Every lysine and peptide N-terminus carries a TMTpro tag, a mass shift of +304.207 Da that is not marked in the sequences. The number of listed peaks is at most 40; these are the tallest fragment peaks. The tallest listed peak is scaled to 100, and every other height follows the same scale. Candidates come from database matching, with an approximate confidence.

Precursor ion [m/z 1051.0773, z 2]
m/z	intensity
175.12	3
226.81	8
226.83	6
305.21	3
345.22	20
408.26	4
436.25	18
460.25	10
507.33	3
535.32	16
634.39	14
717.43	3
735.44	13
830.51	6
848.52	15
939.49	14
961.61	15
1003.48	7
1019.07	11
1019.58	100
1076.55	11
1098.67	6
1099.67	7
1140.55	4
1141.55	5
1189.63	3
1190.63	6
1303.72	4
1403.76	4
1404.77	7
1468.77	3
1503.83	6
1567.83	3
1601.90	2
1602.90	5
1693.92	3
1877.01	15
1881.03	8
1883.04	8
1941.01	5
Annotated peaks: 175.12 y1+ +R, 345.22 y3+ +GL, 460.25 y4+ +D, 1003.48 y9+, 1140.55 y10+ +H, 436.25 b1+ +M, 535.32 b2+ +V, 634.39 b3+ +V, 735.44 b4+ +T, 848.52 b5+ +L, 961.61 b6+ +I, 1098.67 b7+ +H, 939.49 y9-CH4SO+, 1076.55 y10-CH4SO+, 1189.63 y11-CH4SO+, 1403.76 y13-CH4SO+, 1601.90 y15-CH4SO+, 717.43 b4-H2O+, 830.51 b5-H2O+, 408.26 a1+, 507.33 a2+, 1019.07 precursor-CH4SO++, 305.21 tag ion, 1099.67 b7+ iso1, 1141.55 y10+ iso1
Candidate sequences:
1) MVVTLIHPIAM[Oxidation]DDGLR (confidence 99%)
Chemical formula: C86[13C]7H158N22[15N]2O26S2
Calculated monoisotopic mass: 2100.1396 Da
Explained intensity: 53%
Cleavages seen: 10 of 15
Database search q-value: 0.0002
Residues whose order the peaks leave open: P8-D12, G14-L15

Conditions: The peptides result from digestion with trypsin. Mass spectrometer: Orbitrap Fusion Lumos.